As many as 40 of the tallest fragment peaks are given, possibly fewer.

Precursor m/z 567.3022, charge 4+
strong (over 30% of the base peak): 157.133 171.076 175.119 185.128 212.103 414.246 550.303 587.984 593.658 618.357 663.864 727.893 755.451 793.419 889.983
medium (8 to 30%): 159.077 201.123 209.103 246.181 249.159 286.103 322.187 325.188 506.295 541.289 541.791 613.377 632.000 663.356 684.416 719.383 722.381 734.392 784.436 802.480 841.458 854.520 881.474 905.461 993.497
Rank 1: LASTDPNLQNIPVRTEEGRR, 90%
Modified residues: none
Molecular formula: C94H160N32O33
Matched intensity: 57%
Bonds covered: 9 of 19
Protein match: DNA polymerase I (polA, Q5LLS7)
Precursor neutral mass: 2265.180 Da
Order not shown by the fragments: L1-A2, S3-T4, N10-I11, P12-R19
Fragment annotation: 175.119: y1; 550.303: y9^2; 663.864: y11^2; 727.893: y12^2; 784.436: y13^2; 841.458: y14^2; 889.983: y15^2; 593.658: y15^3; 632.000: y16^3; 185.128: b2; 541.791: y9-NH3^2; 719.383: y12-NH3^2; 881.474: y15-NH3^2; 157.133: a2; 159.077: AS internal; 212.103: PN internal; 325.188: PNL internal

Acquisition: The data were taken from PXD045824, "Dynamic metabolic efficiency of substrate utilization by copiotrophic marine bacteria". Species listed for the study: Alteromonas macleodii and Ruegeria pomeroyi DSS-3. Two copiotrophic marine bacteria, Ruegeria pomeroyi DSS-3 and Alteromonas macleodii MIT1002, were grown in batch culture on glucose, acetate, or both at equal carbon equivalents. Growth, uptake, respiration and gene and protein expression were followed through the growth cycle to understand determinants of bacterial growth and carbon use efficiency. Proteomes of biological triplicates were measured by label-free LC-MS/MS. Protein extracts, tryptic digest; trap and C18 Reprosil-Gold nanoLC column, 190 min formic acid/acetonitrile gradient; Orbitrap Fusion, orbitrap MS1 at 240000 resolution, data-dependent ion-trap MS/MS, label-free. The digestion used trypsin. What were the spectra measured on? Orbitrap Fusion.